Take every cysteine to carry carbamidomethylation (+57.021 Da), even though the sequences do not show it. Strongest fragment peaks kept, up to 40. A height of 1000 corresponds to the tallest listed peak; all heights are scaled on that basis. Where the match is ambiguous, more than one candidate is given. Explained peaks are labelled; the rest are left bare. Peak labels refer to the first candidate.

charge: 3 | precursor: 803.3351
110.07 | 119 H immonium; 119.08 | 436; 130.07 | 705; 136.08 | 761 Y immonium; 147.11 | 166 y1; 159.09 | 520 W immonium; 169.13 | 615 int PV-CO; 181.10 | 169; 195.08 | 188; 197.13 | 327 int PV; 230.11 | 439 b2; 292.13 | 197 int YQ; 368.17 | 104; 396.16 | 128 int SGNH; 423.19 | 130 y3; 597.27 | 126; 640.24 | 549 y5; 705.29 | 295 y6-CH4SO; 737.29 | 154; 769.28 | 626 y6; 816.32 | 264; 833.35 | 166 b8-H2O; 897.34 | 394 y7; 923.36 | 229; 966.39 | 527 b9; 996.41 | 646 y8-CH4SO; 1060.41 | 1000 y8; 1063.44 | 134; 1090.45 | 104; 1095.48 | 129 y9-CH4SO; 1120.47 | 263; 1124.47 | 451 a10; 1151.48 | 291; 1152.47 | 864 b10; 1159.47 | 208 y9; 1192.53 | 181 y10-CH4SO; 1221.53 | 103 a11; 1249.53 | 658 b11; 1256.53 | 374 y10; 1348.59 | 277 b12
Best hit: TQSGNHPEDWPVYQEGCM[+15.9949]EK
Confidence: very strong
Molecular formula: C101H146N28O37S2 | Calculated mass: 2406.9845 Da | Mass error: -0.4 ppm | Explained intensity: 77% | Bonds covered: 10 of 19 | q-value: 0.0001 | Protein's organism: Homo sapiens | Neutral mass: 2406.983 Da | Order taken from the database: T1-Q2, S3-D9, G16-C17, M18-E19

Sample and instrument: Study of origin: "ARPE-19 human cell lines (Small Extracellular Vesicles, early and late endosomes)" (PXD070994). Origin (species): Homo sapiens. Sample details: strain: ARPE-19; material: small extracellular vesicles. Protease used: trypsin. The instrument was Q Exactive HF.